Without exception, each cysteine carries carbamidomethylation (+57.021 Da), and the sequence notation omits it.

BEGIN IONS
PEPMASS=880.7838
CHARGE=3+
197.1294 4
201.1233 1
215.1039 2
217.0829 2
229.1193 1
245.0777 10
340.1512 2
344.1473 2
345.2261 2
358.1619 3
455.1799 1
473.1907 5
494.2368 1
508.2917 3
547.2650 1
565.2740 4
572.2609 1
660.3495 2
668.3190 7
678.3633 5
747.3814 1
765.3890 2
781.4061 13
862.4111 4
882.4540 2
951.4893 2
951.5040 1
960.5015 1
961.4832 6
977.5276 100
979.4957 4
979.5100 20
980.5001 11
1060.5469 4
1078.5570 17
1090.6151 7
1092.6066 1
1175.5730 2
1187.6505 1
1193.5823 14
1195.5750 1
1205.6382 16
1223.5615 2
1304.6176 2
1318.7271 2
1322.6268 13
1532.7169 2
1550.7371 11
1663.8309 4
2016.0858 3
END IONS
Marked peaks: 345.2261 = y(3)+ +GLR, 508.2917 = y(4)+ +Y, 668.3190 = y(5)+ +C, 781.4061 = y(6)+ +L, 977.5276 = y(8)+ +PV, 1090.6151 = y(9)+ +I, 1205.6382 = y(10)+ +D, 1318.7271 = y(11)+ +L, 494.2368 = b(4)+, 565.2740 = b(5)+ +A, 678.3633 = b(6)+ +L, 765.3890 = b(7)+ +S, 979.4957 = b(9)+ +DV, 1078.5570 = b(10)+ +V, 1193.5823 = b(11)+ +D, 1322.6268 = b(12)+ +E, 1550.7371 = b(14)+ +LD, 1663.8309 = b(15)+ +I, 960.5015 = y(8)-NH3+, 340.1512 = b(3)-NH3+, 547.2650 = b(5)-H2O+, 660.3495 = b(6)-H2O+, 747.3814 = b(7)-H2O+, 862.4111 = b(8)-H2O+, 961.4832 = b(9)-H2O+, 1060.5469 = b(10)-H2O+, 1175.5730 = b(11)-H2O+, 1304.6176 = b(12)-H2O+, 1532.7169 = b(14)-H2O+, 951.4893 = a(9)+, 197.1294 = int(PV), 201.1233 = int(LS), 215.1039 = int(DV), 217.0829 = int(DE-CO), 229.1193 = int(LD), 245.0777 = int(DE), 344.1473 = int(VDE), 358.1619 = int(DEL), 473.1907 = int(DELD)
Interpretation: EQVHALSDVVDELDIPVLCYGLR
Confidence in the match: 0.99
PTMs: only the fixed ones | Mass error: +1.2 ppm | Share of listed intensity explained: 87% | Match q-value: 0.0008 | Organism: Enterobacter cloacae | Neutral mass: 2639.330 Da | Residues whose order the peaks leave open: E1-H4, D8-V9, P16-V17, G21-R23

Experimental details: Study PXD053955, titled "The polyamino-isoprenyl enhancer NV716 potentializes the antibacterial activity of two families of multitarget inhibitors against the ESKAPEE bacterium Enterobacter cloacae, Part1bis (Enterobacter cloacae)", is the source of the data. The sample analysed here came from Enterobacter cloacae. Sample details: strain: ATCC 23355; material: cell lysate; extract: streptavidin enrichment of click-labelled proteins. Digested with trypsin. MS instrument: Q Exactive Plus. Processing: isotope clusters collapsed and converted to charge 1; other peaks left as measured.